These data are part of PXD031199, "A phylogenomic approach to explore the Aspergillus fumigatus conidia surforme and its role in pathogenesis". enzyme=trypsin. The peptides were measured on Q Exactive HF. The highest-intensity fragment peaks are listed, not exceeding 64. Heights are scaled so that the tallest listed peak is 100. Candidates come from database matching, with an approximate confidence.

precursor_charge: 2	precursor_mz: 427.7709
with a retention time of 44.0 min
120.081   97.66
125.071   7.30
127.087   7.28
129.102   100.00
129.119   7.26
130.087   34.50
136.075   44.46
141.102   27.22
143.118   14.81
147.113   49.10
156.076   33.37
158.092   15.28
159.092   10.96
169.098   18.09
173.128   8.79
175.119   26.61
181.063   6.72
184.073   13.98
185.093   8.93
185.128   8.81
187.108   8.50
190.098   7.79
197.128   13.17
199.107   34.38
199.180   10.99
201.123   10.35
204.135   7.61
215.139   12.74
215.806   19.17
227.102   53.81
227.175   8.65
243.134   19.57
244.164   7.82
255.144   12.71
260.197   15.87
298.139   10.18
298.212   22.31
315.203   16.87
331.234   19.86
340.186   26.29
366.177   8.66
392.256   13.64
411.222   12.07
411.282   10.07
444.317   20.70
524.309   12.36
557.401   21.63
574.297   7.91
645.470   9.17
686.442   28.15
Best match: APEIIAIK
Estimated probability: 65%
Close rivals: APEIIALK (prob. 35%)
Mass alone cannot separate the I and L versions.
Measured neutral mass: 853.527 Da
Annotation (first sequence):
- y1-18, 129.102
- y1-17, 130.087
- a2, 141.102
- y1, 147.113
- b2, 169.098
- y2, 260.197
- b3, 298.139
- internal IIA, 298.212
- y3, 331.234
- internal PEI, 340.186
- y7^2+, 392.256
- b4, 411.222
- y4, 444.317
- b5, 524.309
- y5, 557.401
- y6, 686.442